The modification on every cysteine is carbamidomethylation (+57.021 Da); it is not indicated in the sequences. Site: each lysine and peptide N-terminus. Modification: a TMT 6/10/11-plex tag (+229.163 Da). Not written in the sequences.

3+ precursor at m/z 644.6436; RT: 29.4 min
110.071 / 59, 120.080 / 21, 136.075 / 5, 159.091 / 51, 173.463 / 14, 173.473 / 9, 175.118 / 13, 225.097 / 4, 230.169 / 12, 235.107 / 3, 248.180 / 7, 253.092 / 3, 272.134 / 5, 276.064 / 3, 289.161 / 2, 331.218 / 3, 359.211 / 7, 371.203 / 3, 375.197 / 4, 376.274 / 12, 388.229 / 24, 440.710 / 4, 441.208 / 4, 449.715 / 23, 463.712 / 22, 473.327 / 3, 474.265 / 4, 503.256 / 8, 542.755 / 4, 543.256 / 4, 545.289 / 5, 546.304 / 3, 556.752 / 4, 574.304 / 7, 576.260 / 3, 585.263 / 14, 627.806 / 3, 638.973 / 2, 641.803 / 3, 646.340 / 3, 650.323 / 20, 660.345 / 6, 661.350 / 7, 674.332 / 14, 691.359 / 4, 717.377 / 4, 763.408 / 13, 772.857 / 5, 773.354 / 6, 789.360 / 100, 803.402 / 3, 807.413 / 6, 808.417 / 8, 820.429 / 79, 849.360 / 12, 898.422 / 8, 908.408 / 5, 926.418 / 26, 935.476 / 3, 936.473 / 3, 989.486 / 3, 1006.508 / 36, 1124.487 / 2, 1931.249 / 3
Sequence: EWEDHWGLFDVNR
Match confidence: 0.99
Close rivals: nothing close
Theoretical neutral mass: 1930.9165 Da | Error: -3.9 ppm | Explained intensity: 77% | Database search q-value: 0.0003 | Order not shown by the fragments: none
What each peak is: y1 +R (175.118), y2 +N (289.161), y3 +V (388.229), y4 +D (503.256), y5 +F (650.323), y6 +L (763.408), y7 +G (820.429), y8 +W (1006.508), b1 +E (359.211), b2 +W (545.289), b3 +E (674.332), b4 +D (789.360), b5 +H (926.418), b5 2+ (463.712), b6 2+ +W (556.752), b7 2+ +G (585.263), b8 2+ +L (641.803), b10 2+ +FD (772.857), y2-NH3 (272.134), y3-NH3 (371.203), y7-NH3 (803.402), y8-NH3 (989.486), b5-H2O (908.408), b7-H2O 2+ (576.260), a1 (331.218), a3 (646.340), a5 (898.422), p-NH3 3+ (638.973), int. DH-CO (225.097), int. DH (253.092), H immonium (110.071), F immonium (120.080), W immonium (159.091), tag ion (230.169), b10 2+ M+1 (773.354)
Further peaks fit a co-eluting peptide: ASGECDFQFWVAER (3+), giving y3 (375.197), y4 (474.265), b4 (574.304), y5 (660.345), y6 (807.413), b6 (849.360), y7 (935.476), b8 (1124.487)

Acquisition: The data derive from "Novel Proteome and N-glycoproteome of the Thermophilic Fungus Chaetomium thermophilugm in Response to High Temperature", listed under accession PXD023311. The biological source of the sample is Thermochaetoides thermophila. The sample: strain: CGMCC 3.17990; material: mycelium; medium: CCM medium; time: 3 days growth; temperature: 30, 50 and 55 °C mixed in one TMT set; fraction: 12. Digestion of the proteins employed trypsin. Tandem mass spectra were obtained on Q Exactive Plus by means of HCD fragmentation.